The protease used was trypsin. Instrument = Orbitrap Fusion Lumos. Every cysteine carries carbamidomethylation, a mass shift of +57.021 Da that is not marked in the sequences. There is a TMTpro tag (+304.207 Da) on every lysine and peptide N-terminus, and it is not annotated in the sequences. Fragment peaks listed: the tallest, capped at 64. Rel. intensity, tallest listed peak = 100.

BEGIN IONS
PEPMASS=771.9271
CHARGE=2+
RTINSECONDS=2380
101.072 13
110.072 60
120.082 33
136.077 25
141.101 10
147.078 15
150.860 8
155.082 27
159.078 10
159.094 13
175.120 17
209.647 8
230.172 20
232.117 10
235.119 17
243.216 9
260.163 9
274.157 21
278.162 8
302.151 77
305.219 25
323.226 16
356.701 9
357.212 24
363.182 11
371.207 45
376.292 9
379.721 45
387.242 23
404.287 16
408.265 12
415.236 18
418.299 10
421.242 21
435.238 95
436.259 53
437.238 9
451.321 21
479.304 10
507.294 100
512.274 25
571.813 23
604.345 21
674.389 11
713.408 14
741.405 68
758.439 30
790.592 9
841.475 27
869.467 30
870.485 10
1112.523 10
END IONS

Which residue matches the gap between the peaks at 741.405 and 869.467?
The residue matching the gap of 128.062 is glutamine (Q), residue mass 128.059.

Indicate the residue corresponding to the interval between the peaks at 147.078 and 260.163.
The step is 113.085; leucine or isoleucine (L/I) has residue mass 113.084 and matches it.

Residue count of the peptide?
The peptide has 11 residues.

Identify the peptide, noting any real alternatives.
MAPHQPGFILQ
Reliability: 0.99

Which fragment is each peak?
imm. Q (101.072), imm. H (110.072), imm. F (120.082), y(1)+ (147.078), int PG (155.082), int PH (235.119), y(2)+ (260.163), int PGF (302.151), int PHQ (363.182), a(1)+ (408.265), int PGFI (415.236), b(5)++ (435.238), b(1)+ (436.259), a(2)+ (479.304), b(2)+ (507.294), b(7)++ (512.274), b(3)+ (604.345), y(6)+ (674.389), a(4)+ (713.408), b(4)+ (741.405), a(5)+ (841.475), b(5)+ (869.467)

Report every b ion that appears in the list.
b1, b2, b3, b4, b5 and b7.

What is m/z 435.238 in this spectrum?
The peak at m/z 435.238 is assigned to b(5)++, which represents the first 5 residues (MAPHQ), charge 2+.